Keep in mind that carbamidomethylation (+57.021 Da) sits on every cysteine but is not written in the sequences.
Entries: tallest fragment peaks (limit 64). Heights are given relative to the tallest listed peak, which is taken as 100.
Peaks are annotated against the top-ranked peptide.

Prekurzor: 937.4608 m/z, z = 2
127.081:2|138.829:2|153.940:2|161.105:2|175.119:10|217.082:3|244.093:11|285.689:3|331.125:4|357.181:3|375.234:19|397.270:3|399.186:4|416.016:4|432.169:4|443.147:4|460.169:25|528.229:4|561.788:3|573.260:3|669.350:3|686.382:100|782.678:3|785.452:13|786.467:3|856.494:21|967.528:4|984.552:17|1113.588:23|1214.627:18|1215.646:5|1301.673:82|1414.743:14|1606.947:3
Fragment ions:
m/z 175.119: y1
m/z 375.234: y3
m/z 686.382: y6
m/z 785.452: y7
m/z 856.494: y8
m/z 984.552: y9
m/z 1113.588: y10
m/z 1214.627: y11
m/z 1301.673: y12
m/z 1414.743: y13
m/z 217.082: b2
m/z 331.125: b3
m/z 460.169: b4
m/z 573.260: b5
m/z 669.350: y6-NH3
m/z 967.528: y9-NH3
m/z 443.147: b4-NH3
m/z 432.169: a4
m/z 244.093: int(NE)
m/z 399.186: int(PVDS)
Peptide: TDNEISTEQAVPVDSLR
Estimated confidence: near certain
Modifications: none
Molecular formula: C77H128N22O32
Theoretical neutral mass: 1872.9065 Da
Intensity explained: 90%
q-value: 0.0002
Measured neutral mass: 1872.907 Da
Order not fixed by the main ion series: T1-D2, P12-D14, S15-L16

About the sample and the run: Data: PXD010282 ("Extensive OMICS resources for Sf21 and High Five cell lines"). Organisms in this study: Spodoptera frugiperda and Trichoplusia ni. Conditions of this sample: strain: High Five; material: cells; extract: tryptic peptides, high pH reversed-phase prefractionated; method: MaxQuant Andromeda peak list, HCD FTMS. The protease used was trypsin. Peaks come from MaxQuant's processed lists, in which most multiply charged fragments are given as 1+.